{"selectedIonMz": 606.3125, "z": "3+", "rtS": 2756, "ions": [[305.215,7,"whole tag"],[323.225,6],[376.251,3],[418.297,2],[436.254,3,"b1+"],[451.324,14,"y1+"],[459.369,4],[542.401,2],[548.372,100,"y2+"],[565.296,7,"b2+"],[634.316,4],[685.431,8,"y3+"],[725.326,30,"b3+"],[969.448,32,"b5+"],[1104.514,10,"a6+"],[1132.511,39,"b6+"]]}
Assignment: (tmtpro)-MEC(cam)PFYHPK(tmtpro)
Probability: 90%
Formula: C71[13C]14H127N15[15N]4O20S2 | Calculated monoisotopic mass: 1815.9297 Da | Intensity explained: 92% | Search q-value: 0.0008 | Source protein: Zinc finger CCCH domain-containing protein 14 (ZC3H14, Q6PJT7) | Organism: Homo sapiens | Neutral mass: 1815.916 Da | Residues whose order the peaks leave open: P4-F5

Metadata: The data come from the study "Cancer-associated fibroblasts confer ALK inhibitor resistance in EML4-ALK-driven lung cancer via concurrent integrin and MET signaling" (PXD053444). The sample was prepared from Homo sapiens. Sample details: run type: fraction series; extract: whole proteome (no phospho-enrichment); tmt channels: vehicle (DMSO) or ALK inhibitor (AL1), monoculture or coculture with fibroblasts, 4 replicates each; fraction: 18. Digestion of the proteins employed trypsin. Spectra were acquired on Q Exactive.